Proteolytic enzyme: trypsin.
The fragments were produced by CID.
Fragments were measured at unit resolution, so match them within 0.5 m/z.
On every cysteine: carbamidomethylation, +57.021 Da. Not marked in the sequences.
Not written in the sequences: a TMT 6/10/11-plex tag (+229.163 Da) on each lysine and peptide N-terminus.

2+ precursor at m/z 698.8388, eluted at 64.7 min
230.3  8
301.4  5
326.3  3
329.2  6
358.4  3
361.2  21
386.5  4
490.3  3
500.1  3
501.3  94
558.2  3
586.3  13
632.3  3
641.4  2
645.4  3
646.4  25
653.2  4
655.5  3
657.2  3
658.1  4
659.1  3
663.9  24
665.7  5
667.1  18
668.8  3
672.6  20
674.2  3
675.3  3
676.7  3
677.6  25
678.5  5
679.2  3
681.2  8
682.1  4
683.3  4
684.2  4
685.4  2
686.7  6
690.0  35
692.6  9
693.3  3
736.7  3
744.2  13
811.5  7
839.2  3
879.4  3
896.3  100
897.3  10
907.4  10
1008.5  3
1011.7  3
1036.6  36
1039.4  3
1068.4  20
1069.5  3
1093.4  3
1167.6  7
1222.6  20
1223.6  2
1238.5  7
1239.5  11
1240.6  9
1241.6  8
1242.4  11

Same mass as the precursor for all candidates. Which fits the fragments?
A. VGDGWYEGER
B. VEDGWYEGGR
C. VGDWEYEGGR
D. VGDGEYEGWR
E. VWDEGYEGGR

A, sequence VGDGWYEGER.

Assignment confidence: very strong
Explained peaks: 361.2 = y(3), 490.3 = y(4), 653.2 = y(5), 896.3 = y(7), 1068.4 = y(9), 329.2 = b(1), 501.3 = b(3), 558.2 = b(4), 744.2 = b(5), 907.4 = b(6), 1036.6 = b(7), 1093.4 = b(8), 1222.6 = b(9), 358.4 = a(2), 1008.5 = a(7), 690.0 = precursor-H2O 2+, 897.3 = y(7) isotope, 1069.5 = y(9) isotope, 1223.6 = b(9) isotope